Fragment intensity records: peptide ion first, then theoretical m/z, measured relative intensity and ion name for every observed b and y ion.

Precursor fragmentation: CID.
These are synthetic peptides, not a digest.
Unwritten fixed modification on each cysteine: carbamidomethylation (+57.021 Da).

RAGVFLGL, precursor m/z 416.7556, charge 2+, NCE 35
132.102 11 y1
189.123 48 y2
285.167 2 b3
302.207 20 y3
322.698 3 b6++
351.208 28 b7++
384.235 15 b4
449.276 14 y4
531.304 28 b5
644.388 100 b6
701.409 54 b7

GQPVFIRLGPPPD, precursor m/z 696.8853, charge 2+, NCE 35
328.150 5 y3
382.208 2 b4
425.203 16 y4
482.225 4 y5
529.277 4 b5
581.840 3 b11++
595.309 5 y6
604.345 100 y11++
630.367 2 b12++
642.361 6 b6
668.375 3 y12++
751.410 10 y7
798.462 4 b7
864.494 7 y8
911.546 5 b8
968.568 17 b9
1011.562 11 y9
1065.620 2 b10
1207.683 10 y11

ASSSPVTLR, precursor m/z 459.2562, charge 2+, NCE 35
159.076 15 b2
175.119 6 y1
246.108 2 b3
288.203 6 y2
293.190 23 y5++
333.140 19 b4
336.706 4 y6++
380.222 17 y7++
389.251 9 y3
423.738 9 y8++
430.193 2 b5
488.319 6 y4
529.262 4 b6
585.372 100 y5
672.404 23 y6
743.393 4 b8
759.436 62 y7

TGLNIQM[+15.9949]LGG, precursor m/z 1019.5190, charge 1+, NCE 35
393.180 3 y4
499.287 11 b5
521.239 29 y5
627.346 14 b6
634.323 5 y6
748.366 16 y7
774.381 36 b7
861.450 12 y8
887.466 100 b8
918.471 8 y9
944.487 37 b9

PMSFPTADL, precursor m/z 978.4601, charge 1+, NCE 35
316.133 2 b3
419.214 1 y4
463.201 7 b4
516.266 100 y5
560.254 3 b5
661.301 3 b6
663.335 22 y6
732.339 22 b7
750.367 7 y7
847.365 54 b8
881.407 1 y8

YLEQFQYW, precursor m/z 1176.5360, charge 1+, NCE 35
368.160 4 y2
406.197 3 b3
496.219 3 y3
534.256 5 b4
643.287 6 y4
681.324 20 b5
771.346 7 y5
809.383 40 b6
900.389 4 y6
972.446 100 b7

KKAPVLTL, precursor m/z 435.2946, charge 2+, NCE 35
132.102 5 y1
233.150 80 y2
257.197 5 b2
319.223 4 b6++
328.234 16 b3
346.234 8 y3
369.747 100 b7++
524.355 24 b5
542.355 19 y5
613.392 14 y6
637.440 91 b6
738.487 20 b7
741.487 16 y7

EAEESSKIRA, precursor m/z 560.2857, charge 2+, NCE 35
201.087 18 b2
246.156 36 y2
330.130 13 b3
331.203 15 y6++
359.240 61 y3
395.725 38 y7++
437.711 5 b8++
459.172 5 b4
460.246 90 y8++
487.335 39 y4
495.764 75 y9++
515.762 100 b9++
546.204 15 b5
574.367 49 y5
633.236 2 b6
661.399 79 y6
761.331 8 b7
790.442 57 y7
874.415 10 b8
919.484 16 y8

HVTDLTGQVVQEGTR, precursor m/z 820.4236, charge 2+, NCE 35
237.135 9 b2
276.167 4 y2
333.188 7 y3
338.182 7 b3
362.685 2 b7++
453.209 13 b4
462.231 15 y4
476.248 2 b9++
487.257 7 y9++
525.783 4 b10++
566.293 27 b5
590.289 20 y5
594.323 4 y11++
654.333 2 b12++
667.341 25 b6
689.358 45 y6
724.362 13 b7
733.368 4 b14++
751.894 7 y14++
788.426 40 y7
852.421 15 b8
916.485 11 y8
951.489 31 b9
973.506 51 y9
1050.558 27 b10
1074.554 65 y10
1178.616 11 b11
1187.638 25 y11
1302.665 15 y12
1307.659 15 b12
1364.680 4 b13
1403.713 100 y13
1465.728 5 b14
1502.781 2 y14

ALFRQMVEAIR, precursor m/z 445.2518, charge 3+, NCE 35
175.119 2 y1
185.128 8 b2
244.645 1 y4++
288.203 3 y2
294.179 3 y5++
359.240 9 y3
374.202 10 b6++
423.736 19 b7++
488.298 47 b4
501.779 5 y8++
523.776 2 b9++
575.313 100 y9++
587.351 9 y5
616.357 1 b5
631.856 2 y10++
747.397 6 b6
846.465 2 b7

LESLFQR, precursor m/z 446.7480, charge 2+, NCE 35
175.119 4 y1
243.134 45 b2
303.178 6 y2
330.166 8 b3
563.330 9 y4
590.318 2 b5
650.362 100 y5
718.377 1 b6
779.405 5 y6

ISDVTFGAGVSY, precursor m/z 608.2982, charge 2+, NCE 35
182.081 10 y1
201.123 21 b2
269.113 56 y2
316.150 27 b3
415.219 4 b4
516.266 15 b5
801.378 12 y8
900.446 23 y9
947.483 100 b10
1015.473 56 y10
1034.515 10 b11